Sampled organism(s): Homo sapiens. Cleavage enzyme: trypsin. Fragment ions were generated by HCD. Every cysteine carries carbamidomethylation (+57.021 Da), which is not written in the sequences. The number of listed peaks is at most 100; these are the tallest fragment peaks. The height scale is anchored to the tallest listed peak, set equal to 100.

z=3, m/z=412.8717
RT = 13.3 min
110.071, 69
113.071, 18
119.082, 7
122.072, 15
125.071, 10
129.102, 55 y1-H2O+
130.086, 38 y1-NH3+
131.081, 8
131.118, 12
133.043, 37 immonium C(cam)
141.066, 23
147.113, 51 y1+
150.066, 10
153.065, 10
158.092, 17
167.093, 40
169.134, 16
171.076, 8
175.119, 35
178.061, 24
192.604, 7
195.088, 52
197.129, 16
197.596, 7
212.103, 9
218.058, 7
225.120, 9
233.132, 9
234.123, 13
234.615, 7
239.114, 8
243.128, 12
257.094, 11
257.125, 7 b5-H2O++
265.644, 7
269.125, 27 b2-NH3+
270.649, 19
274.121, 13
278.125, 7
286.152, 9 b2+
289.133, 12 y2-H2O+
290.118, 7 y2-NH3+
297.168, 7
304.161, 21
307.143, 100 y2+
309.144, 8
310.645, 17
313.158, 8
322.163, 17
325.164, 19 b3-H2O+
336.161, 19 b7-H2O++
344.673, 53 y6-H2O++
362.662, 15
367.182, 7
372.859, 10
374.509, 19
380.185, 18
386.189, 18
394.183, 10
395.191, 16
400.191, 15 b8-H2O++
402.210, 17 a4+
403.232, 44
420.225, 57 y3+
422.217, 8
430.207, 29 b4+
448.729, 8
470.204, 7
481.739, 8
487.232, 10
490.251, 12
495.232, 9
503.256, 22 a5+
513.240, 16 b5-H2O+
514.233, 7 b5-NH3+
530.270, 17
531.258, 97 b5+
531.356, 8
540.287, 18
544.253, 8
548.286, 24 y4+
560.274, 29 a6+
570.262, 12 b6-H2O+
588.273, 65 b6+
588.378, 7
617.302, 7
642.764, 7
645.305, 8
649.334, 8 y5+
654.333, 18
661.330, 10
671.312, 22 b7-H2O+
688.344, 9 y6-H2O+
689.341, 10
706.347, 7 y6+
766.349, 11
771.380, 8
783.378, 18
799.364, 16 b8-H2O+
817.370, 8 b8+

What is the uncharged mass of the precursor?
By the relation M = (m/z − 1.00728) × 3, M is 1235.593 Da.

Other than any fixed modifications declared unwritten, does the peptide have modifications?
No modification to report.

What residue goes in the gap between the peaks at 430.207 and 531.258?
Difference 101.051, in line with threonine (T) (residue mass 101.048).

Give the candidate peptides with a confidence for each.
ERGSTGTQLCK - 99%

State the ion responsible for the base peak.
m/z 307.143 represents y2+, namely the last 2 residues (CK), charge 1+.

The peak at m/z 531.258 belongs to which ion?
The peak at m/z 531.258 comes from b5+, that is, the first 5 residues (ERGST), charge 1+.

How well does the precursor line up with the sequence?
Theoretical m/z = 412.8716, thus error = +0.4 ppm.